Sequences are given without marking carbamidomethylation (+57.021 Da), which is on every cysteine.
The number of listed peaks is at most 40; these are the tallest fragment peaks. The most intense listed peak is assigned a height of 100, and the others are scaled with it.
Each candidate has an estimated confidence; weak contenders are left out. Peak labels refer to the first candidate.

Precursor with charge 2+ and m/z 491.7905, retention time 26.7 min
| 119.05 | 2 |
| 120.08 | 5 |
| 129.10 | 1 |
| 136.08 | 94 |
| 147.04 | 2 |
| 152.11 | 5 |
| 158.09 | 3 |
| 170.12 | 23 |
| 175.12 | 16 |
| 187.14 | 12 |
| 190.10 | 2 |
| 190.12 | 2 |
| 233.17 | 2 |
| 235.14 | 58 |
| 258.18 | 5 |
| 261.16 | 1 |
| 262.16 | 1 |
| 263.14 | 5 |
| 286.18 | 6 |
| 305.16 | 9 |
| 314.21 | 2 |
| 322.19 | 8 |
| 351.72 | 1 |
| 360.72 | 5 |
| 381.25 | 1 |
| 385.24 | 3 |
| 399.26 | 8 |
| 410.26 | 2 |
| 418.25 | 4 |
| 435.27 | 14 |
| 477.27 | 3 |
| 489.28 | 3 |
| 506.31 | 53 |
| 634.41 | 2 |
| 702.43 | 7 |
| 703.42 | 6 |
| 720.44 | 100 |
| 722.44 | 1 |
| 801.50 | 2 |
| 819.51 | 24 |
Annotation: imm(F) 120.08, imm(Y) 136.08, y1-NH3 158.09, y1 175.12, internal-LF-CO 233.17, a2 235.14, internal-K(hib)A-CO 258.18, internal-LF 261.16, b2 263.14, internal-K(hib)A 286.18, y2-NH3 305.16, internal-VK(hib) 314.21, y2 322.19, y5++ 360.72, internal-VK(hib)A 385.24, internal-K(hib)AL 399.26, y6++ 410.26, y3-NH3 418.25, y3 435.27, b3 477.27, y4-NH3 489.28, y4 506.31, y5-NH3 703.42, y5 720.44, y6 819.51
Potential peptides: {"YVK(hib)ALFR": "90%"}
Formula: C48H75N11O11; Theoretical neutral mass: 981.5648 Da; Precursor error: +1.7 ppm; Share of listed intensity explained: 87%; Backbone bonds with an ion: 6 of 6; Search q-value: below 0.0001; Measured neutral mass: 981.566 Da; Order taken from the database: none

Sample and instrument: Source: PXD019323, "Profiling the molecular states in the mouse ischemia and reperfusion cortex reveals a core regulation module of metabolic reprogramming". The sample is from Mus musculus. The protease used was trypsin. Precursors were fragmented using HCD; instrument: Q Exactive Plus.